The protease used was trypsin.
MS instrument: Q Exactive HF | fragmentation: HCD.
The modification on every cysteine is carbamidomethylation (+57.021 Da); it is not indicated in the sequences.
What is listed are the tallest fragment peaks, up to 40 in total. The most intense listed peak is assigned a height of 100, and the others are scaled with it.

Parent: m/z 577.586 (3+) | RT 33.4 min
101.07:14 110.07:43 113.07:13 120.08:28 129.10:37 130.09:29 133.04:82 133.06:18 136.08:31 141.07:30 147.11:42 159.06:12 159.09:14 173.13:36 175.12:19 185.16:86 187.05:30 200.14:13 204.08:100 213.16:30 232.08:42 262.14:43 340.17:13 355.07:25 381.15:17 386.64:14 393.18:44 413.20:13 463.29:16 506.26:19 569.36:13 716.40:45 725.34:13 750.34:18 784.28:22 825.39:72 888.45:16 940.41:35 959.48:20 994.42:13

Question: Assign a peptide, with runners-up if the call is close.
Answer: CACGWHAGDPLIMDK (high, 99%)

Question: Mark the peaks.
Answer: 147.11 is y1; 262.14 is y2; 393.18 is y3; 506.26 is y4; 716.40 is y6; 888.45 is y8; 959.48 is y9; 750.34 is y13++; 232.08 is b2; 386.64 is b6++; 129.10 is y1-H2O; 130.09 is y1-NH3; 133.04 is a1; 204.08 is a2; 381.15 is HAGD internal; 110.07 is immonium H; 159.09 is immonium W

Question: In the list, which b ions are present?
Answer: b2 and b6.

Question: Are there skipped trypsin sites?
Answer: It has none.

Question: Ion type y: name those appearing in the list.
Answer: y1, y2, y3, y4, y6, y8, y9 and y13.